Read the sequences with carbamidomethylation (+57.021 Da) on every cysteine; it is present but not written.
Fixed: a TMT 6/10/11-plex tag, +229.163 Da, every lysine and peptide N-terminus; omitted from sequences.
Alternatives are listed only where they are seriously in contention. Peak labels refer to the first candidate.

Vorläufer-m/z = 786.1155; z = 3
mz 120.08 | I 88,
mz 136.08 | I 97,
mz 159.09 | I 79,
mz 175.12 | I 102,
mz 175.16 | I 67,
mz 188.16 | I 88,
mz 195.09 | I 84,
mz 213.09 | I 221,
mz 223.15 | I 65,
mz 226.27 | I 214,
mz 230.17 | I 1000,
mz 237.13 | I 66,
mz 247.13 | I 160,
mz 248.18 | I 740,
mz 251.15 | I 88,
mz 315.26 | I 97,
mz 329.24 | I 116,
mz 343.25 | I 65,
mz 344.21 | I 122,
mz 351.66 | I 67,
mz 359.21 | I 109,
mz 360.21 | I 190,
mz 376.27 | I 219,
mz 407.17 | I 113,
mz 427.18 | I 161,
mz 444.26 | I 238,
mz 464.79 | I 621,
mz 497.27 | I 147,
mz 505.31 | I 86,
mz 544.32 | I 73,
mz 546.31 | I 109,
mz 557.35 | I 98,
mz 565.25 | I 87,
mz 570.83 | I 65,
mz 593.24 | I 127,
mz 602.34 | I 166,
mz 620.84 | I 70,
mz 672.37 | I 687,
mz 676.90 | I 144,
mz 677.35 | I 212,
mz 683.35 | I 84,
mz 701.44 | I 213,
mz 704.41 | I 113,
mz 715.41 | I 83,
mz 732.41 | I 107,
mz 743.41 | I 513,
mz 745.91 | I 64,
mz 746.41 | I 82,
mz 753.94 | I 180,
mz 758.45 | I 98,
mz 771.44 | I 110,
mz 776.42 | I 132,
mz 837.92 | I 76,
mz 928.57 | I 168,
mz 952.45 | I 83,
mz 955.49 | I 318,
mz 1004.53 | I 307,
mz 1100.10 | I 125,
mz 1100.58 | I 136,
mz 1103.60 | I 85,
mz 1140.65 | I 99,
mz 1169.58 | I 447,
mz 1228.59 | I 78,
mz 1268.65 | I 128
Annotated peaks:
m/z 230.17: intact tag
m/z 344.21: b1
m/z 376.27: y1
m/z 464.79: y6++
m/z 505.31: y2
m/z 546.31: b3
m/z 570.83: y8++
m/z 676.90: y10++
m/z 677.35: b4
m/z 701.44: y4
m/z 776.42: b5
m/z 928.57: y6
m/z 1004.53: b7
m/z 1103.60: b8
m/z 1140.65: y8
Match: NTTMVLDVLPDARPVEK (prob. 0.99)
Formula: C98[13C]8H180N24[15N]2O31S | Error: +0.4 ppm | Bond coverage: 11 of 16 | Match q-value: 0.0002 | Protein match: Up-regulator of cell proliferation (URGCP, Q8TCY9) | Location: 131-147 | Taxon: Homo sapiens | Neutral mass: 2355.325 Da | Residues whose order the peaks leave open: L6-D7, P10-D11, A12-R13, P14-V15

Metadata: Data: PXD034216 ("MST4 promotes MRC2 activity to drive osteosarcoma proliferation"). The sample under study is from Homo sapiens. The digestion used trypsin. Instrument: Orbitrap Fusion; fragmentation: HCD.